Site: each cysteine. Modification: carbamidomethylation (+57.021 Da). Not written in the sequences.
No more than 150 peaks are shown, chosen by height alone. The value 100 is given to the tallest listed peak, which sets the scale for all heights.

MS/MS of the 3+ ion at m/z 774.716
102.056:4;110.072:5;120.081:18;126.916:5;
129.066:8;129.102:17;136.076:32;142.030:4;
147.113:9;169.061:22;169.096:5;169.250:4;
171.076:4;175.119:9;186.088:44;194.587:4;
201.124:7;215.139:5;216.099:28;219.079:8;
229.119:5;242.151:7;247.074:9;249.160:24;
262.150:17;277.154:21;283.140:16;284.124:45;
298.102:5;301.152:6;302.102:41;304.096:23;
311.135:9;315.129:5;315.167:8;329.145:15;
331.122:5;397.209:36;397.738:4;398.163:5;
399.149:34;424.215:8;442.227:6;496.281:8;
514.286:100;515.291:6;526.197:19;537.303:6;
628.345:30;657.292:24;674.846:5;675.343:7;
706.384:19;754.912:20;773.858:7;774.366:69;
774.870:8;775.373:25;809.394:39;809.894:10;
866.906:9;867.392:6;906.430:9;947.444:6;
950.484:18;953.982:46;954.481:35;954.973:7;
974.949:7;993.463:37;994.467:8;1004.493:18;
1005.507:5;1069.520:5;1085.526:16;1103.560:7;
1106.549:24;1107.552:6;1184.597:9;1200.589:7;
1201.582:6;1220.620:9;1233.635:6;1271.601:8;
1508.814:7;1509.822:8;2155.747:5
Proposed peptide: GQETPGEDPKVVSEYGVEFVR (confidence 0.90)
Backbone bonds with an ion: 8 of 20; Measured neutral mass: 2321.126 Da; Stretches of unproven order: G1-Q2, P5-D8, P9-V11, S13-Y15, G16-V20
Fragment ions:
y1: 175.119
y6: 706.384
y9: 1085.526
y10: 1184.597
y13: 1508.814
y13++: 754.912
y17++: 953.982
y18++: 1004.493
b2: 186.088
b3: 315.129
b2-NH3: 169.061
b3-NH3: 298.102
b4-H2O: 398.163
b4-NH3: 399.149
int PGE: 284.124
imm. E: 102.056
imm. F: 120.081
imm. Y: 136.076
y17++ M+1: 954.481
y13 M+1: 1509.822

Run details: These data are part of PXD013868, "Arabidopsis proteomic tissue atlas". The origin of the sample is Arabidopsis thaliana. Cleavage enzyme: trypsin. How were the spectra acquired? On Q Exactive HF, using HCD.